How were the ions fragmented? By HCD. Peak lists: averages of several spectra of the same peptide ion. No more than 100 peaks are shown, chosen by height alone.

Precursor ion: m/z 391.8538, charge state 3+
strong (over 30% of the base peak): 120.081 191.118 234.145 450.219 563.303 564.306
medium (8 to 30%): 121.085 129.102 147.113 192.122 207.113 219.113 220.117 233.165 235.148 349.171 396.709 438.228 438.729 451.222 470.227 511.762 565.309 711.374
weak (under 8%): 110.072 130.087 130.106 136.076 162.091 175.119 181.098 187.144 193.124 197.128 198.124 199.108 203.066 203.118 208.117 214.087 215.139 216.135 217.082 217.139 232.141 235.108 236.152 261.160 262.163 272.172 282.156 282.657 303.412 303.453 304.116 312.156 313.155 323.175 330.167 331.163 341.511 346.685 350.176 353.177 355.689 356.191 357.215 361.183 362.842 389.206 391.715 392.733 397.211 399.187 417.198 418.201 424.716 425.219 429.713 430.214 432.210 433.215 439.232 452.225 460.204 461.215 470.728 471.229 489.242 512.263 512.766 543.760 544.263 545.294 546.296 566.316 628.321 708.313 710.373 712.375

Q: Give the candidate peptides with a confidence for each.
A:
- SFM[Oxidation]FRQEGR | 99%

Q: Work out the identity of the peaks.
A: 120.08 imm F; 207.11 a2; 438.23 y7-CH4SO++; 470.23 y7++; 121.09 imm F M+1; 396.71 y6++; 438.73 y7-CH4SO++ M+1; 511.76 y8-CH4SO++; 470.73 y7++ M+1; 232.14 y2; 512.26 y8-CH4SO++ M+1; 181.10 y3++; 397.21 y6++ M+1; 543.76 y8++; 175.12 y1; 208.12 a2 M+1; 471.23 y4-H2O; 544.26 y8++ M+1; 439.23 y7-CH4SO++ M+2; 628.32 y5-NH3; 489.24 y4; 235.11 b2; 323.18 y5++; 512.77 y8-CH4SO++ M+2; 362.84 y8+++; 361.18 y3